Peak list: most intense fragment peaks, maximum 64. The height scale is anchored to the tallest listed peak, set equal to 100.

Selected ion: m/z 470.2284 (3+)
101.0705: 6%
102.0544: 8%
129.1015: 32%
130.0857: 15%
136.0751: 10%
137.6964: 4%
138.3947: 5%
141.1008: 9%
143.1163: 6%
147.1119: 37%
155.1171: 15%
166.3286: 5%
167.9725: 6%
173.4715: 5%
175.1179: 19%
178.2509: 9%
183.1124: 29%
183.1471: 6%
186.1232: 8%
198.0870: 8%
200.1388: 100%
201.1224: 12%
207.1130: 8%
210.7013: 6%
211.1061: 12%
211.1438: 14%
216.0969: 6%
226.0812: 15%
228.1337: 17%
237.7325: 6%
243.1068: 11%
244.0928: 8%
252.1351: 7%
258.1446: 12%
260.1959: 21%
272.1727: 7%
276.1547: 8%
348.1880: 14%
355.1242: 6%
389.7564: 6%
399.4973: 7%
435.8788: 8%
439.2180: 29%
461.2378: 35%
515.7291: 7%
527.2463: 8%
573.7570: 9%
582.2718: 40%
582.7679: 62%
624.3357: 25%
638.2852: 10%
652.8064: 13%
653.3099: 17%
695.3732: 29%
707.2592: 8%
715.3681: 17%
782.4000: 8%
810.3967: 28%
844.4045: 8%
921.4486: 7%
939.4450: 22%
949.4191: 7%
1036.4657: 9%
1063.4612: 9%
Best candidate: NLQNEDAGKYEK
Certainty: 99%
Alternative assignments: n/a
Mods: none | Calculated monoisotopic mass: 1407.6630 Da | Intensity explained: 59%
Ions assigned: 147.1119 y1, 276.1547 y2, 439.2180 y3, 624.3357 y5, 695.3732 y6, 348.1880 y6^2+, 810.3967 y7, 939.4450 y8, 527.2463 y9^2+, 228.1337 b2, 129.1015 y1-H2O, 130.0857 y1-NH3, 258.1446 y2-H2O, 1036.4657 y9-NH3, 582.2718 y10-H2O^2+, 582.7679 y10-NH3^2+, 211.1061 b2-NH3, 200.1388 a2, 186.1232 internal-GK, 216.0969 internal-NE-CO, 226.0812 internal-NE-H2O, 243.1068 internal-QN, 244.0928 internal-NE, 101.0705 imm Q, 102.0544 imm E, 136.0751 imm Y

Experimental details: Yeast (Saccharomyces cerevisiae) strains expressing HA-tagged Tom40 or a Tom40-18 variant were compared with a pdr5-deletion strain carrying the empty p426-ADH vector, four replicates each. The design likely probes proteins associated with the mitochondrial outer membrane translocase Tom40. Experimental condition: organism: Saccharomyces cerevisiae. The proteins had been digested by trypsin. The fragments were produced by HCD.